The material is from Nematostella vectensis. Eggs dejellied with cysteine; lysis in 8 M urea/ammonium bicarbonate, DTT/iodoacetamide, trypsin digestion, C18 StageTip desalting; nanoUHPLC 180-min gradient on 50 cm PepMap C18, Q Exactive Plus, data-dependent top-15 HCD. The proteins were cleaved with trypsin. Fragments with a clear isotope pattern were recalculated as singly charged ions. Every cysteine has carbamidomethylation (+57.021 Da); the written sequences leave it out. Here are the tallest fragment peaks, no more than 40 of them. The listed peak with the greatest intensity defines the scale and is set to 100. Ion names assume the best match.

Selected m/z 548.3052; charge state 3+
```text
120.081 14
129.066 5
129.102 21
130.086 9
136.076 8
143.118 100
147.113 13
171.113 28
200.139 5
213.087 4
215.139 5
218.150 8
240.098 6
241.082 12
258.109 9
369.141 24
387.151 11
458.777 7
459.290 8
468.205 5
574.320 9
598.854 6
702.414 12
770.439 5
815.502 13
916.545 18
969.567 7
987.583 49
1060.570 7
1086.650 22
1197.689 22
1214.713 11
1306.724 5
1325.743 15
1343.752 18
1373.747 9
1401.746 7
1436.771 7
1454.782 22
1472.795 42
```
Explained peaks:
147.11,y1+ +K
218.15,y2+ +A
459.29,y4+ +QL
574.32,y5+ +D
702.41,y6+ +K
815.50,y7+ +L
916.55,y8+ +T
458.78,y8++
987.58,y9+ +A
1086.65,y10+ +V
1214.71,y11+ +Q
1343.75,y12+ +E
1472.80,y13+ +E
171.11,b2+ +GL
129.10,y1-H2O+
130.09,y1-NH3+
200.14,y2-H2O+
969.57,y9-H2O+
1197.69,y11-NH3+
598.85,y11-H2O++
1325.74,y12-H2O+
1454.78,y13-H2O+
143.12,a2+
215.14,TL internal
240.10,EQ-H2O internal
258.11,EQ internal
369.14,EEQ-H2O internal
387.15,EEQ internal
Proposed sequence: GLEEQVATLKDQLAK (confidence 99%)
Chemical formula: C71H123N19O25
Intensity explained: 85%
Backbone bonds with an ion: 12 of 14
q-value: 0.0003
Protein: CEP250 coiled coil domain-containing protein (NEMVEDRAFT_v1g165346, A7S1K9)
Position in protein: 487-501
Protein's organism: Nematostella vectensis
Neutral mass: 1641.894 Da